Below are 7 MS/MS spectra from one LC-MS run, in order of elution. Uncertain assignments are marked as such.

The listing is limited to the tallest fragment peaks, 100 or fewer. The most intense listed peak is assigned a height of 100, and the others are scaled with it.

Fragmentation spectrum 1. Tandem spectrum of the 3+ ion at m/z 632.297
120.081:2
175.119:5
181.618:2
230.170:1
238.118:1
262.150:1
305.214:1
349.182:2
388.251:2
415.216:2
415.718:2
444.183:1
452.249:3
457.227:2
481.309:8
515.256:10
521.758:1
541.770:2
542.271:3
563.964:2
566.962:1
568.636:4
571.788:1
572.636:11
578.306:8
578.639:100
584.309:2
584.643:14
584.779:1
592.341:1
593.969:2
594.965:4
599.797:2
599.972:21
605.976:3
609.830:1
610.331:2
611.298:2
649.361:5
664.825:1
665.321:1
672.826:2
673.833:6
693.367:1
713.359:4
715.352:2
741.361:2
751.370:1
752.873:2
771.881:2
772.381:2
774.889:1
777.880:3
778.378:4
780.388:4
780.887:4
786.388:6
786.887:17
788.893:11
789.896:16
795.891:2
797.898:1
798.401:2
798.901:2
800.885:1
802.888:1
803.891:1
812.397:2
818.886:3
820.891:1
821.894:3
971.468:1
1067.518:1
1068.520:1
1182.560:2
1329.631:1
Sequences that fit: {"[TMTpro]-M[Oxidation]FGGPGTASRPS[Phospho]SSR": 0.65, "[TMTpro]-M[Oxidation]FGGPGTAS[Phospho]RPSSSR": 0.20}
Same sequence; the site is what is uncertain.
Protein match: Vimentin (VIM, P08670)
Peak assignments (top candidate): 120.081: immonium F; 175.119: y1; 262.150: y2; 305.214: cleaved tag; 349.182: y3; 415.216: y8-H3PO4^2; 452.249: b1; 515.256: y5-H3PO4; 592.341: b3-CH4SO; 599.797: y13-H3PO4^2; 649.361: b4-CH4SO; 713.359: b4

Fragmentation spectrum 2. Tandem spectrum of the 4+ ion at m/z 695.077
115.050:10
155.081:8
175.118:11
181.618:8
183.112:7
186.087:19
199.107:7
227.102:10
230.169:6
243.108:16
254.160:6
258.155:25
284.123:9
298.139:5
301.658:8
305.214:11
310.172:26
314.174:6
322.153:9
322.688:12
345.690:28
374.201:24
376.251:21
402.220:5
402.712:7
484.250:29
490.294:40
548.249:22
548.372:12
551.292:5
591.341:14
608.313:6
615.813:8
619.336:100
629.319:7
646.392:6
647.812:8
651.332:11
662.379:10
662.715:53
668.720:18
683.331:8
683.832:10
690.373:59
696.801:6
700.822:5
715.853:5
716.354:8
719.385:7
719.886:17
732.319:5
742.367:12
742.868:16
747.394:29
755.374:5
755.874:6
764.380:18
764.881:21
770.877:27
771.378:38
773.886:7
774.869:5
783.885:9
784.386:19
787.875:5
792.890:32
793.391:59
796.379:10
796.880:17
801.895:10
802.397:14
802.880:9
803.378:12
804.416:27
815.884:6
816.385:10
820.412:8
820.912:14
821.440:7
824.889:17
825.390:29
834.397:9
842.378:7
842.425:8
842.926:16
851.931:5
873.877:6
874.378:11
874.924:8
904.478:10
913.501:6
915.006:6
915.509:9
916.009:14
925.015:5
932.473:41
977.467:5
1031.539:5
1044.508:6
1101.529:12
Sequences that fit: {"[TMTpro]-ANEAGGQVGPEAPRPPETS[Phospho]PEM[Oxidation]R": 0.90, "[TMTpro]-ANEAGGQVGPEAPRPPET[Phospho]SPEM[Oxidation]R": 0.10}
Same sequence; the site is what is uncertain.
Elemental formula: C106[13C]7H183N32[15N]2O43PS
Bond coverage: 13 of 22
Protein match: EH domain-binding protein 1-like protein 1 (EHBP1L1, Q8N3D4)
Peak assignments (top candidate): 175.118: y1; 186.087: internal AGG; 243.108: internal GGQ; 258.155: y2-CH4SO; 284.123: internal GPE; 298.139: internal PEA; 305.214: cleaved tag; 322.153: y2; 376.251: b1; 484.250: y4-CH4SO; 490.294: b2; 548.249: y4; 551.292: internal PEAPR; 591.341: a3; 619.336: b3; 647.812: y11-H3PO4^2; 662.379: a4; 683.331: y12-H3PO4^2; 683.832: y12-H3PO4^2 M+1; 690.373: b4; 696.801: y11^2; 732.319: y12^2; 747.394: b5; 796.379: y14-H3PO4^2; 796.880: y14-H3PO4^2 M+1; 804.416: b6; 824.889: y15-H3PO4^2; 825.390: y15-H3PO4^2 M+1; 873.877: y15^2; 874.378: y15^2 M+1; 904.478: a7; 932.473: b7; 1031.539: b8

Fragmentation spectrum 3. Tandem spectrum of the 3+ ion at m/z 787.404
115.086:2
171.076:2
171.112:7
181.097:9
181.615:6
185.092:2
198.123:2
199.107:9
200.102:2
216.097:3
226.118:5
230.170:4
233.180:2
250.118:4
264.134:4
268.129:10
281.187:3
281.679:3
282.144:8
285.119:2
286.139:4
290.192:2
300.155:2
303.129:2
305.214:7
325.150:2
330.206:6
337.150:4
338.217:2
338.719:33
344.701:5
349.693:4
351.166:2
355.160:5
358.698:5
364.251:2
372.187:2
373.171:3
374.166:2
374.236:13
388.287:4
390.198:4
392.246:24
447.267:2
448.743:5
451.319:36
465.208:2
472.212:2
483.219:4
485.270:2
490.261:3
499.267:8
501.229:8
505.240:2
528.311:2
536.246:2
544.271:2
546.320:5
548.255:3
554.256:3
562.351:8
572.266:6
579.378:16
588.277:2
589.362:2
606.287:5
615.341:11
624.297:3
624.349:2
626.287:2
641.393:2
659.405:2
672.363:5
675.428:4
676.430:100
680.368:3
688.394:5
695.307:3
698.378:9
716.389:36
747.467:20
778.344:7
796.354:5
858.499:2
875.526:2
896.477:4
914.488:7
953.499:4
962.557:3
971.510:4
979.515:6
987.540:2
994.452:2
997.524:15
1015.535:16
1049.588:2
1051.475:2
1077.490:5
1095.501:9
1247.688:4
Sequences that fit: {"[TMTpro]-SPGS[Phospho]TPTTPTSSQAPQK[TMTpro]": 0.60, "[TMTpro]-S[Phospho]PGSTPTTPTSSQAPQK[TMTpro]": 0.25, "[TMTpro]-SPGST[Phospho]PTTPTSSQAPQK[TMTpro]": 0.15}
Same sequence; the site is what is uncertain.
Protein match: Nuclear pore complex protein Nup214 (NUP214, P35658)
Peak assignments (top candidate): 171.112: internal TP-CO; 181.097: internal TP-H2O; 198.123: internal PQ-CO; 199.107: internal TP; 200.102: internal QA; 216.097: internal SQ; 226.118: internal PQ; 268.129: internal PTS-H2O; 281.679: y2-NH3^2; 282.144: internal TPT-H2O; 285.119: internal SSQ-H2O; 286.139: internal PTS; 290.192: y2^2; 300.155: internal TPT; 303.129: internal SSQ; 305.214: cleaved tag; 330.206: y3-NH3^2; 338.719: y3^2; 364.251: a1; 373.171: internal PTSS; 374.166: internal SSQA; 374.236: y4^2; 392.246: b1; 451.319: y1; 501.229: internal PTSSQ; 528.311: b3-H2O; 546.320: b3; 562.351: y2-NH3; 572.266: internal PTSSQA; 579.378: y2; 615.341: b4-H3PO4; 624.349: y9^2; 659.405: y3-NH3; 676.430: y3; 695.307: b4-H2O; 716.389: b5-H3PO4; 747.467: y4; 796.354: b5-H2O; 858.499: y5-NH3; 875.526: y5; 914.488: b7-H3PO4; 962.557: y6; 994.452: b7-H2O; 1015.535: b8-H3PO4; 1049.588: y7; 1095.501: b8-H2O; 1247.688: y9

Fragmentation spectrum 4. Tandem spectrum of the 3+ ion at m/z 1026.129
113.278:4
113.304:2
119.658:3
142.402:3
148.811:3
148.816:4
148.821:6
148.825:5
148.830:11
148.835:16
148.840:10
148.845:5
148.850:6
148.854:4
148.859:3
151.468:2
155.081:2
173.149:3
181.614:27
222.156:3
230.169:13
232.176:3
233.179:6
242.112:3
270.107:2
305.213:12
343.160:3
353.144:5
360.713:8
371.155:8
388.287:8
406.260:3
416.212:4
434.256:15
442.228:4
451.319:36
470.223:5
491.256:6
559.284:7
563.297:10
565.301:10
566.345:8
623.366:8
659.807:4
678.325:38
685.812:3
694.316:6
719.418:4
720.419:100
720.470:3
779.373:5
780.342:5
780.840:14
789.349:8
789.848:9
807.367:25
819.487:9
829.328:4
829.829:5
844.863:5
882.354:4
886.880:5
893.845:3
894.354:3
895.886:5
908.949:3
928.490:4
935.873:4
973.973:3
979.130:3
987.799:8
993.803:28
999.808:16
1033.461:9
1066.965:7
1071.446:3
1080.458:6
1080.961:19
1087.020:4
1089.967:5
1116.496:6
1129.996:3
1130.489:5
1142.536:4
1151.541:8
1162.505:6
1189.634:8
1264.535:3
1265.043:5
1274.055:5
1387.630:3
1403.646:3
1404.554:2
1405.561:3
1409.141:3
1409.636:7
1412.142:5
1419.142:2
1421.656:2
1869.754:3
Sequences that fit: {"[TMTpro]-EEDEPEERS[Phospho]GDETPGSEVPGDK[TMTpro]": 0.99}
Elemental formula: C111[13C]14H197N28[15N]4O55P
Bond coverage: 15 of 21
Protein match: Heterogeneous nuclear ribonucleoprotein U-like protein 2 (HNRNPUL2, Q1KMD3)
Peak assignments: 155.081: internal PG; 242.112: internal PGS; 270.107: internal PGD; 305.213: cleaved tag; 343.160: internal TPGS; 360.713: y4^2; 371.155: internal PGSE; 406.260: a1; 434.256: b1; 451.319: y1; 470.223: internal PGSEV; 563.297: b2; 566.345: y2; 623.366: y3; 659.807: b8^2; 678.325: b3; 694.316: b9-H3PO4^2; 720.419: y4; 779.373: a4; 780.342: b11-H3PO4^2; 789.349: b4-H2O; 807.367: b4; 819.487: y5; 829.328: b11^2; 829.829: b11^2 M+1; 844.863: b12-H3PO4^2; 893.845: b12^2; 894.354: b12^2 M+1; 908.949: y15-H3PO4^2; 1033.461: b6; 1080.458: b17-H3PO4^2; 1129.996: b18-H3PO4^2; 1130.489: b18-H3PO4^2 M+1; 1162.505: b7; 1189.634: y9; 1264.535: b21-H3PO4^2; 1265.043: b21-H3PO4^2 M+1; 1387.630: b9-H3PO4

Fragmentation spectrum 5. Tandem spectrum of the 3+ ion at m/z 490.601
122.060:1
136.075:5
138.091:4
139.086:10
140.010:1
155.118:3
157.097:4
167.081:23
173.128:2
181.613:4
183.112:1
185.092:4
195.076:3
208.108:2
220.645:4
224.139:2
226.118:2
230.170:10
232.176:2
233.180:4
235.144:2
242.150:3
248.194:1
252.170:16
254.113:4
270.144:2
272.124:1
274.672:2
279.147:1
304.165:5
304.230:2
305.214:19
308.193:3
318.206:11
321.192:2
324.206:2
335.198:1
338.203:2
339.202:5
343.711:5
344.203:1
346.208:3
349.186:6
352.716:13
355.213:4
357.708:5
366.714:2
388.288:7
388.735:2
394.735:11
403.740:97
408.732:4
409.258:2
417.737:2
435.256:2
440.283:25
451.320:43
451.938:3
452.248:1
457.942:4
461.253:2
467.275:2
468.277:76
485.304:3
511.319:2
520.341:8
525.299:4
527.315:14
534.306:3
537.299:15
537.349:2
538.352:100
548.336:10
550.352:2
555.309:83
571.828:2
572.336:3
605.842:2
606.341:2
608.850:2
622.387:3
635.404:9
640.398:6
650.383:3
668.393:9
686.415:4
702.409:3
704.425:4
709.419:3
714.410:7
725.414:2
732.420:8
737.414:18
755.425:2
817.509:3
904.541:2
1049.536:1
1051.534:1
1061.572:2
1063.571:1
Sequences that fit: {"[TMTpro]-YSLS[Phospho]PSK[TMTpro]": 0.99}
Elemental formula: C51[13C]14H107N10[15N]4O21P
Bond coverage: 6 of 6
Peak assignments: 136.075: immonium Y; 157.097: internal PS-CO; 167.081: internal PS-H2O; 185.092: internal PS; 305.214: cleaved tag; 318.206: y3^2; 352.716: y4-H3PO4^2; 409.258: y5-H3PO4^2; 440.283: a1; 451.320: y1; 457.942: parent-H3PO4^3; 468.277: b1; 520.341: y2-H2O; 527.315: a2; 537.299: b2-H2O; 538.352: y2; 555.309: b2; 635.404: y3; 640.398: a3; 650.383: b3-H2O; 668.393: b3; 704.425: y4-H3PO4; 737.414: b4-H3PO4; 817.509: y5-H3PO4; 904.541: y6-H3PO4

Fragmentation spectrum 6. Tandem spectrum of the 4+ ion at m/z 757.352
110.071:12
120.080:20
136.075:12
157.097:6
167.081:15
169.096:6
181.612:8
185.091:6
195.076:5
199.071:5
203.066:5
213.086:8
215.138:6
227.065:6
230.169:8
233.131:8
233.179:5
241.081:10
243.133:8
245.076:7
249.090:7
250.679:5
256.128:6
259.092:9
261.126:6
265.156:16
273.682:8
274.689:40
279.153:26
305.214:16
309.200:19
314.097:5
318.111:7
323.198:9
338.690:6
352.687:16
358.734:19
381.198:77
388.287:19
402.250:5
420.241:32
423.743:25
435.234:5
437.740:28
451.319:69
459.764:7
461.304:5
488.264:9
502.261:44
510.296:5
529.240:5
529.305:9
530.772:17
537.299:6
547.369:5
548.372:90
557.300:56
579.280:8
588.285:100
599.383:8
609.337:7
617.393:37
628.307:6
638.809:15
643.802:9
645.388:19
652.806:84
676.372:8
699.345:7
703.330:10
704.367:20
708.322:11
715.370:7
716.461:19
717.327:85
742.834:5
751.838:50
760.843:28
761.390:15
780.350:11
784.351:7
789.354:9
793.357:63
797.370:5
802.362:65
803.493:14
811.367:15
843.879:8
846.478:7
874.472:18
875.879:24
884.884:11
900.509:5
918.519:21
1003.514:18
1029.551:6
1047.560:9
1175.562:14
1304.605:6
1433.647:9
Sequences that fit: {"[TMTpro]-DHFGLEGDEESTM[Oxidation]LEDSVS[Phospho]PK[TMTpro]": 0.99}
Elemental formula: C113[13C]14H199N26[15N]4O50PS
Bond coverage: 16 of 20
Protein match: Talin-1 (TLN1, Q9Y490)
Peak assignments: 110.071: immonium H; 120.080: immonium F; 203.066: internal DS; 215.138: internal LE-CO; 227.065: internal DE-H2O; 233.131: internal M[Oxidation]L-CO; 241.081: internal EE-H2O; 243.133: internal LE; 245.076: internal DE; 249.090: internal TM[Oxidation]; 259.092: internal EE; 261.126: internal M[Oxidation]L; 274.689: y2^2; 279.153: b2^2; 305.214: cleaved tag; 309.200: y3-H3PO4^2; 352.687: b3^2; 358.734: y4-H3PO4^2; 381.198: b4^2; 402.250: y5-H3PO4^2; 420.241: b1; 437.740: b5^2; 451.319: y1; 459.764: y6-H3PO4^2; 502.261: b6^2; 529.305: a2; 530.772: b7^2; 548.372: y2; 557.300: b2; 579.280: b8-H2O^2; 588.285: b8^2; 617.393: y3-H3PO4; 643.802: b9-H2O^2; 652.806: b9^2; 676.372: a3; 703.330: y9^2; 704.367: b3; 708.322: b10-H2O^2; 715.370: y3; 716.461: y4-H3PO4; 717.327: b10^2; 751.838: b11-H2O^2; 760.843: b11^2; 761.390: b4; 797.370: y11^2; 802.362: b12-H2O^2; 803.493: y5-H3PO4; 811.367: b12^2; 846.478: a5; 874.472: b5; 875.879: b13-H2O^2; 884.884: b13^2; 918.519: y6-H3PO4; 1003.514: b6; 1047.560: y7-H3PO4; 1175.562: b8; 1304.605: b9; 1433.647: b10

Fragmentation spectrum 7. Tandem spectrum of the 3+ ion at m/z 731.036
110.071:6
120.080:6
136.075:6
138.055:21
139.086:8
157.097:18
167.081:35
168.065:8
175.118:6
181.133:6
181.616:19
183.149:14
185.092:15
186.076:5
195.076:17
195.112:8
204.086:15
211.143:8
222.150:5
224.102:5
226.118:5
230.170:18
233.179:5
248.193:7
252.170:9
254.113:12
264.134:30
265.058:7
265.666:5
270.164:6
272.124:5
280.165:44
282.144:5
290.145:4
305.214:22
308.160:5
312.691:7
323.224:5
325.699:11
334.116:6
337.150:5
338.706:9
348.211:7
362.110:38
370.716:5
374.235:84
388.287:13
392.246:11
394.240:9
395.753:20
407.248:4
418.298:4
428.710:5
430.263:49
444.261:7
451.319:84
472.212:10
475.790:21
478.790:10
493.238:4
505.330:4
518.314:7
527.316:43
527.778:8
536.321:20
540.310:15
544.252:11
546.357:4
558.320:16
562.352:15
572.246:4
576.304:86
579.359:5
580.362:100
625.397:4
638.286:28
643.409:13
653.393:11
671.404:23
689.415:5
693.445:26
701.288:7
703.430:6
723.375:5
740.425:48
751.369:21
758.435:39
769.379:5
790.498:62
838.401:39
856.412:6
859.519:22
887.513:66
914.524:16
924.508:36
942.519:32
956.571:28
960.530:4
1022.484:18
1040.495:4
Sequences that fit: {"[TMTpro]-S[Phospho]PSLSPSPPS[Phospho]PLEK[TMTpro]": 0.98}
Elemental formula: C79[13C]14H155N17[15N]4O34P2
Bond coverage: 9 of 13
Protein match: Microtubule-associated protein 1B (MAP1B, P46821)
Peak assignments: 157.097: internal PS-CO; 167.081: internal PS-H2O; 183.149: internal PL-CO; 185.092: internal PS; 195.112: internal PP; 211.143: internal PL; 254.113: internal SPS-H2O; 264.134: internal PSP-H2O; 265.058: internal PS[Phospho]; 272.124: internal SPS; 282.144: internal PSP; 305.214: cleaved tag; 362.110: internal PPS[Phospho]; 395.753: y4^2; 430.263: y5-H3PO4^2; 451.319: y1; 472.212: b1; 478.790: y6-H3PO4^2; 527.316: y7-H3PO4^2; 527.778: y6^2; 558.320: b3-H3PO4; 562.352: y2-H2O; 572.246: internal PPS[Phospho]PL; 576.304: y7^2; 580.362: y2; 638.286: b3-H2O; 671.404: b4-H3PO4; 693.445: y3; 701.288: internal PPS[Phospho]PLE; 751.369: b4-H2O; 758.435: b5-H3PO4; 769.379: b4; 790.498: y4; 838.401: b5-H2O; 856.412: b5; 859.519: y5-H3PO4; 942.519: b7-H3PO4; 956.571: y6-H3PO4; 1022.484: b7-H2O; 1040.495: b7

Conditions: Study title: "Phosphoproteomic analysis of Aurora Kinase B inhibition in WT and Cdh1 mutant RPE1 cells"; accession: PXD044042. Sample origin: Homo sapiens. Experimental condition: strain: RPE1; material: cells; tmt mix: wild type and Cdh1 mutant, barasertib and untreated. The digest was prepared with trypsin. Spectra from Orbitrap Eclipse, fragmentation method HCD.